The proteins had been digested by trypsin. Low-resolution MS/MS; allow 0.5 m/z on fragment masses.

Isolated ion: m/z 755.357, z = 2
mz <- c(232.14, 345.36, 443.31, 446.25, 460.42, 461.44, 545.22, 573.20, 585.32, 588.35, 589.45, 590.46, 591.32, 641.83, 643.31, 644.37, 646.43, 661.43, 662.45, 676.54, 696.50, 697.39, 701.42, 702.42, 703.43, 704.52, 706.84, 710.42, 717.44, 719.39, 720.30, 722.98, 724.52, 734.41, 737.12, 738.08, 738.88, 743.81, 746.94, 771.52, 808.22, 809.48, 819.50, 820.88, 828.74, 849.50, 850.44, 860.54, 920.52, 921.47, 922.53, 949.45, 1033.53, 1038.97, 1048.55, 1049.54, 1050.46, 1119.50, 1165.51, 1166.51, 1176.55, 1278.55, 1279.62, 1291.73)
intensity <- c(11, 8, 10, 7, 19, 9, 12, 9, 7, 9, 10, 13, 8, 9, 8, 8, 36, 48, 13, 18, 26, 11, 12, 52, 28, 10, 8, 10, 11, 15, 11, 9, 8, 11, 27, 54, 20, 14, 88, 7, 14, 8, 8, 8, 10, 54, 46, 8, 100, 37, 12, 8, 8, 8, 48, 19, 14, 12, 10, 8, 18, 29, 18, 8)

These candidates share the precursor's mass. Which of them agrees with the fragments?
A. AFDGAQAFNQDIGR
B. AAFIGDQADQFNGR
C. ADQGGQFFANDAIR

A - AFDGAQAFNQDIGR. Series b and y, matched ions: 20 for A, 6 for B and 5 for C.

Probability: 0.99
Fragment annotation:
232.14	y2+
345.36	y3+
460.42	y4+
588.35	y5+
702.42	y6+
849.50	y7+
920.52	y8+
1048.55	y9+
1119.50	y10+
1176.55	y11+
1291.73	y12+
646.43	y12++
590.46	b6+
661.43	b7+
808.22	b8+
1165.51	b11+
1278.55	b12+
443.31	y4-NH3+
573.20	b6-NH3+
643.31	b7-H2O+
1033.53	b10-NH3+
662.45	b7+ M+1
703.43	y6+ M+1
921.47	y8+ M+1
1049.54	y9+ M+1
1166.51	b11+ M+1
1279.62	b12+ M+1